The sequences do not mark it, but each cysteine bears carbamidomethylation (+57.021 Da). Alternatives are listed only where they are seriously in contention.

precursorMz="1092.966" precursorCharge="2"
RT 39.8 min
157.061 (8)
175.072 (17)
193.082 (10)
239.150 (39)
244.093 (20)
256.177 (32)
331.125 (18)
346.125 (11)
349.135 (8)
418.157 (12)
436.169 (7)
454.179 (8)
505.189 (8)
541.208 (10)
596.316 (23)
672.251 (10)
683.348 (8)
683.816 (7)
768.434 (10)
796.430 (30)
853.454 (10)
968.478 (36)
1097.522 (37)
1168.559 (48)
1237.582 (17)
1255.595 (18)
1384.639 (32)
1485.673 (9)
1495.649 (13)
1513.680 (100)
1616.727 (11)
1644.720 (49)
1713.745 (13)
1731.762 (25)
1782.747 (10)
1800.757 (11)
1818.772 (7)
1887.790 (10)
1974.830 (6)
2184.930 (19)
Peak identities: [(175.072, "y2-18"), (193.082, "y2"), (239.150, "b2-17"), (244.093, "int. QD"), (256.177, "b2"), (331.125, "int. QDS"), (346.125, "int. SEE"), (349.135, "y4-18"), (436.169, "y5-18"), (454.179, "y5"), (541.208, "y6"), (596.316, "b5"), (672.251, "y7"), (683.348, "b6"), (683.816, "b13-18(2+)"), (768.434, "a7"), (796.430, "b7"), (853.454, "b8"), (968.478, "b9"), (1097.522, "b10"), (1168.559, "b11"), (1237.582, "b12-18"), (1255.595, "b12"), (1384.639, "b13"), (1513.680, "b14"), (1616.727, "a15"), (1644.720, "b15"), (1713.745, "b16-18"), (1731.762, "b16"), (1800.757, "b17-18"), (1818.772, "b17"), (1887.790, "b18-18"), (1974.830, "b19-18"), (2184.930, "precursor")]
Candidate peptides:
1) VRPQDSIGDEASEEMSSSSSS (0.99)
Modifications: none; Theoretical neutral mass: 2183.9124 Da; Explained intensity: 92%; Protein: Seminal vesicle secretory protein 4 (Svs4, P18419); Position in protein: 57-77

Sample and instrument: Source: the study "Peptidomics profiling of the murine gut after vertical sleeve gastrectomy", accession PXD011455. Organism of origin: Mus musculus. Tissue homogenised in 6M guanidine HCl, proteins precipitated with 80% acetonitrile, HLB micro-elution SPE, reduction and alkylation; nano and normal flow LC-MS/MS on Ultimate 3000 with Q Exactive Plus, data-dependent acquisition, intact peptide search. The sample: extract: 80% acetonitrile supernatant, HLB solid phase extraction, reduced and alkylated peptides. No digest: the peptides were measured without adding a protease.